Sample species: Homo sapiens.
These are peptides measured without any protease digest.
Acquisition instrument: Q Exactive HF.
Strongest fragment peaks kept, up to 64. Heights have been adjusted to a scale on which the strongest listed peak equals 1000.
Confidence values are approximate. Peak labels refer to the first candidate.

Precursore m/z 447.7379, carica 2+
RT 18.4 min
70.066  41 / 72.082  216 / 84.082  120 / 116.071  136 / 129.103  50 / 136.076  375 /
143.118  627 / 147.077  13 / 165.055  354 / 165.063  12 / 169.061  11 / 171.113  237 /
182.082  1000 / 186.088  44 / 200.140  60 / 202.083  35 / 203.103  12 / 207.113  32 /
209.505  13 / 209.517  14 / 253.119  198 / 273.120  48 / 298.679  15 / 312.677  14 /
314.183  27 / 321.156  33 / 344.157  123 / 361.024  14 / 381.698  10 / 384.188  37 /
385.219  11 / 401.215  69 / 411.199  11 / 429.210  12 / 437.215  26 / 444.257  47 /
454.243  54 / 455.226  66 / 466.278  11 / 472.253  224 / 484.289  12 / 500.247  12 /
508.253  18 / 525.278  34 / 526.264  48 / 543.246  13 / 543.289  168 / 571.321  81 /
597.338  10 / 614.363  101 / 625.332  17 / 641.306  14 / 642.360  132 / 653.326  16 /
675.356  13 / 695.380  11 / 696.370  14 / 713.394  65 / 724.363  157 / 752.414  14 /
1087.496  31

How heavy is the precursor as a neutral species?
893.461 Da, calculated as (m/z − 1.00728) × 2.

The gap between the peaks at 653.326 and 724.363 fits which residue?
The gap equals 71.037 and corresponds to alanine (A), which has a residue mass of 71.037.

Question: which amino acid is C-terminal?
Y, tyrosine.

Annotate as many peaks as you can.
182.08 y1 | 143.12 a2 | 136.08 Imm-Y | 171.11 b2 | 72.08 Imm-V | 253.12 y2 | 724.36 y7 | 642.36 b7 | 344.16 int NSAA | 84.08 Imm-K-17 | 614.36 a7 | 571.32 b6 | 401.22 int AKNS | 713.39 b8 | 200.14 int AK | 273.12 int NSA | 202.08 int NS | 314.18 int AKN | 625.33 b7-17 | 653.33 y6 | 312.68 b7-18^2 | 696.37 b8-17 | 484.29 b5 | 695.38 b8-18 | 466.28 b5-18

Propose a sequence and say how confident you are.
AVAKNSAAY (high, 99%)